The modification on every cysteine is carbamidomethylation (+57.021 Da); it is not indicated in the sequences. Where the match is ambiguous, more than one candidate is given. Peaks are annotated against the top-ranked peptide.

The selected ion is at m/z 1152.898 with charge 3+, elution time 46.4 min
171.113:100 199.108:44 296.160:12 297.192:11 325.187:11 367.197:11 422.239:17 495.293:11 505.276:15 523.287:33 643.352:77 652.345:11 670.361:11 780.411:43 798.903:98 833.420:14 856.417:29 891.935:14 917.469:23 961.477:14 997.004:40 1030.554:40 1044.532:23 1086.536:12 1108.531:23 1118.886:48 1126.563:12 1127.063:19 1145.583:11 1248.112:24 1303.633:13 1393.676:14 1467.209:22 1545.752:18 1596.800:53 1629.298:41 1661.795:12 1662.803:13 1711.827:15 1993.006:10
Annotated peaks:
y6: 643.352
y7 +H: 780.411
y8 +H: 917.469
y9 +I: 1030.554
y10 +D: 1145.583
y15: 1596.800
y15++: 798.903
y16 +N(deam): 1711.827
y16++: 856.417
y17++ +A: 891.935
y19 +PI: 1993.006
y19++: 997.004
y22++ +SAT: 1126.563
y24++ +GW: 1248.112
y26++ +YQ: 1393.676
y27++ +F: 1467.209
y31++: 1629.298
y31+++: 1086.536
y32+++ +P: 1118.886
b2 +TP: 199.108
b3 +P: 296.160
b4 +A: 367.197
b6 +GV: 523.287
b7 +F: 670.361
b8 +Y: 833.420
b9 +Q: 961.477
y25-NH3++: 1303.633
b6-H2O: 505.276
b7-H2O: 652.345
a2: 171.113
a6: 495.293
PAGV internal: 325.187
PPAGV internal: 422.239
y22++ isotope: 1127.063
Suggested sequence: TPPAGVFYQGWSATPIAN(deam)GSLGHDIHHPRGDAK picked at isotope +1
Estimated confidence: 90%
Next best: n/a
Modified residues: deamidation on N18; Molecular formula: C155H227N45O46; Theoretical neutral mass: 3454.6807 Da; Matched intensity: 91%; Order not fixed by the main ion series: G5-V6, G10-W11, S12-T14, P15-I16, G19-H23, P28-K33

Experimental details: The enzyme used for digestion was trypsin. Spectra were acquired by HCD fragmentation.